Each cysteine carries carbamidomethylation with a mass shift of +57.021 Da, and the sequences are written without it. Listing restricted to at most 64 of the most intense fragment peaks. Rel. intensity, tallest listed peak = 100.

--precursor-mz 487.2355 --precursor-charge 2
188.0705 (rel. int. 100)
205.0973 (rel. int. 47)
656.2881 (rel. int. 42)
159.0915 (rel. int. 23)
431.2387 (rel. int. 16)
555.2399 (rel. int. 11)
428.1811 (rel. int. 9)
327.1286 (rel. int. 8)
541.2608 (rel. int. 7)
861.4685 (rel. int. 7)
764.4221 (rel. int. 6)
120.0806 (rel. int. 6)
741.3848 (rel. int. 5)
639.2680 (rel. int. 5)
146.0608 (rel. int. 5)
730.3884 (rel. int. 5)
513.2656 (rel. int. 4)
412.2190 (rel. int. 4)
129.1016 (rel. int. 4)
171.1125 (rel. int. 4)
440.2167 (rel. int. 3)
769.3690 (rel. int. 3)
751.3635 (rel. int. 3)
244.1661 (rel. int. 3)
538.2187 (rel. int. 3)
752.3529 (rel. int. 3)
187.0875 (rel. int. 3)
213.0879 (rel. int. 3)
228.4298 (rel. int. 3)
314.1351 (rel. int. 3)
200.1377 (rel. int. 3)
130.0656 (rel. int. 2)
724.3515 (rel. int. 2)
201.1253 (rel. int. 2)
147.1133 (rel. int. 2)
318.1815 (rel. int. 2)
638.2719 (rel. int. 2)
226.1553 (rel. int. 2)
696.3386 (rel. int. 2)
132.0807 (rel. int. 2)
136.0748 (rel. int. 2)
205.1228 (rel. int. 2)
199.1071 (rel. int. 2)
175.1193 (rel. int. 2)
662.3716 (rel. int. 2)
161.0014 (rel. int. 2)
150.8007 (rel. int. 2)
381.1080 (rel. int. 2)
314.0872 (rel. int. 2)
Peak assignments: 205.0973 y1 +W; 318.1815 y2 +I; 199.1071 b2 +TP; 314.1351 b3 +D; 428.1811 b4 +N; 541.2608 b5 +I; 656.2881 b6 +D; 769.3690 b7 +I; 187.0875 y1-H2O; 638.2719 b6-H2O; 639.2680 b6-NH3; 751.3635 b7-H2O; 752.3529 b7-NH3; 171.1125 a2; 513.2656 a5; 327.1286 internal PDN; 440.2167 internal PDNI; 555.2399 internal PDNID; 159.0915 imm. W
Best candidate: TPDNIDIW
Conf.: 99%
Other contenders: -
Modified residues: none | Calculated monoisotopic mass: 972.4553 Da | Error: +1.2 ppm | Matched intensity: 48% | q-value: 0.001 | Protein's organism: Rattus norvegicus | Neutral mass: 972.456 Da | Termini: one end was not made by the enzyme

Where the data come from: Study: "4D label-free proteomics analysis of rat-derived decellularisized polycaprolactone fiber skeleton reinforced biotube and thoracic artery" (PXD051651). The sample was prepared from Rattus norvegicus. The sample: material: decellularized polycaprolactone fiber reinforced biotube. The proteins were cleaved with trypsin. Acquisition: HCD on Orbitrap Fusion.